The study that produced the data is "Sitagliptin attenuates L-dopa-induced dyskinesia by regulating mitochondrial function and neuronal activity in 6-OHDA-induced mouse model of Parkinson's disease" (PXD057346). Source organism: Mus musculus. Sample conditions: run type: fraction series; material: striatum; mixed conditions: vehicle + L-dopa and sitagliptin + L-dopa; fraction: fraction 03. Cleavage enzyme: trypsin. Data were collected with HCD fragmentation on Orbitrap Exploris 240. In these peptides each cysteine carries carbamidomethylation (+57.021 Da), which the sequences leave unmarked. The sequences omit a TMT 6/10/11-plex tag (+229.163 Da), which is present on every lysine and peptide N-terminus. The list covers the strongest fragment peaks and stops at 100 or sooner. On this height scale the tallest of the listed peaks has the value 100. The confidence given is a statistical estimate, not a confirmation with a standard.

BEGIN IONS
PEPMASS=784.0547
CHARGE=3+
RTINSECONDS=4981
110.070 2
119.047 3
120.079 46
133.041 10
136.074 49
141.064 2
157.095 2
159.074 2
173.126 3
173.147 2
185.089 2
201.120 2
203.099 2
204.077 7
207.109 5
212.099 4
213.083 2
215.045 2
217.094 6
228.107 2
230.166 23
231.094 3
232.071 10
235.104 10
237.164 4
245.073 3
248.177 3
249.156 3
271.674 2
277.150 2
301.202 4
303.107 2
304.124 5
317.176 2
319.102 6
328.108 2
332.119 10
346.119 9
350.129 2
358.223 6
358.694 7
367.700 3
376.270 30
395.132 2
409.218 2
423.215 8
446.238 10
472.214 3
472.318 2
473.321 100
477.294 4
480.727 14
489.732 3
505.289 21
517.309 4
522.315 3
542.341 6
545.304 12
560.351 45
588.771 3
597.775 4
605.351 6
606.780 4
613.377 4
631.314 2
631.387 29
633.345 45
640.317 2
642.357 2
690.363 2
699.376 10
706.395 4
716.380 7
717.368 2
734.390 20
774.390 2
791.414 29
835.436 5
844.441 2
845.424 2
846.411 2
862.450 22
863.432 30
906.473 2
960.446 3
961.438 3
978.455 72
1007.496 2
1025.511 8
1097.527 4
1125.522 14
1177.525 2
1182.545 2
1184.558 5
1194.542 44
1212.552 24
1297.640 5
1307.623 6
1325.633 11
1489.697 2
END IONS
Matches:
* AGFQTEDFSLYACASPK, 99%
Mods: only the fixed ones
Error: -12.5 ppm
Matched intensity: 88%
Bond coverage: 16 of 16
Species: Mus musculus
Stretches of unproven order: none
Ions assigned:
120.079  imm(F)
133.041  imm(C(cam))
136.074  imm(Y)
141.064  int(AS-H2O)
157.095  int(SP-CO)
159.074  int(AS)
173.126  int(SL-CO)
185.089  int(SP)
201.120  int(SL)
203.099  int(TE-CO)
204.077  int(AC-CO)
207.109  int(FS-CO)
213.083  int(TE-H2O)
217.094  int(FS-H2O)
230.166  tag ion
231.094  int(TE)
232.071  int(AC)
235.104  int(FS)
237.164  y2 2+
245.073  int(ED)
249.156  int(LY-CO)
271.674  y3-H2O 2+
277.150  int(LY)
301.202  b1
303.107  int(ACA)
319.102  int(CAS)
328.108  int(TED-H2O)
332.119  int(DFS-H2O)
346.119  int(TED)
350.129  int(DFS)
358.223  b2
376.270  y1
395.132  int(YAC)
423.215  y6-NH3 2+
473.321  y2
477.294  a3
505.289  b3
542.341  y3-H2O
560.351  y3
605.351  a4
613.377  y4-H2O
631.387  y4
633.345  b4
706.395  a5
716.380  b5-H2O
717.368  b5-NH3
734.390  b5
774.390  y5-NH3
791.414  y5
835.436  a6
844.441  y6-H2O
845.424  b6-H2O
846.411  b6-NH3
862.450  y6
863.432  b6
960.446  b7-H2O
961.438  b7-NH3
978.455  b7
1007.496  y7-H2O
1025.511  y7
1097.527  a8
1125.522  b8
1184.558  a9
1194.542  b9-H2O
1212.552  b9
1297.640  a10
1307.623  b10-H2O
1325.633  b10